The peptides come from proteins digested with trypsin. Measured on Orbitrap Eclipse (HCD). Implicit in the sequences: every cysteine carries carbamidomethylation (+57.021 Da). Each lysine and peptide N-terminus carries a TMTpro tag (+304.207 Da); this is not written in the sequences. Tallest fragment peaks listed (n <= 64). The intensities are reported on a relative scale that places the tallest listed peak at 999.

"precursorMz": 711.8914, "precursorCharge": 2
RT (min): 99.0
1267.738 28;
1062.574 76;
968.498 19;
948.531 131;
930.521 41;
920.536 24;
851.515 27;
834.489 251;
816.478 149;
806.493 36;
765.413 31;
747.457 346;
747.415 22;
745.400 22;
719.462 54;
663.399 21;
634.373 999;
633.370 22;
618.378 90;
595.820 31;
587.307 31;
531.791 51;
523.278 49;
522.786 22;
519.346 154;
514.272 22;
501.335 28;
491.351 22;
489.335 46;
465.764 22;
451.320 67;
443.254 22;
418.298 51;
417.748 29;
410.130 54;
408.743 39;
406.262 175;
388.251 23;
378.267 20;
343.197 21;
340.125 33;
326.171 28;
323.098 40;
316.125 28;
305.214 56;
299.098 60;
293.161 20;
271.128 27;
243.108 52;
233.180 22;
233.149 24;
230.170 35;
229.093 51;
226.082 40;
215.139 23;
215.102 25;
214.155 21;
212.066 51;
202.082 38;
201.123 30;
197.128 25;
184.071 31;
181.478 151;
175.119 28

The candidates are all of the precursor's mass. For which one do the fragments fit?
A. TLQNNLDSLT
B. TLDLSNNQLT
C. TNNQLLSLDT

TLDLSNNQLT, choice B. Matches among the b and y ions: 3 for A, 8 for B and 1 for C.

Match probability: 99%
Peak assignments:
y2	233.149
b1	406.262
b2	519.346
b3	634.373
b4	747.457
b5	834.489
b6	948.531
b7	1062.574
y2-H2O	215.139
y3-H2O	343.197
b2-H2O	501.335
b5-H2O	816.478
b6-H2O	930.521
a1	378.267
a2	491.351
a4	719.462
a5	806.493
a6	920.536
internal SN-H2O	184.071
internal LS	201.123
internal SN	202.082
internal NN	229.093
internal NQ	243.108
internal SNN	316.125
cleaved tag	305.214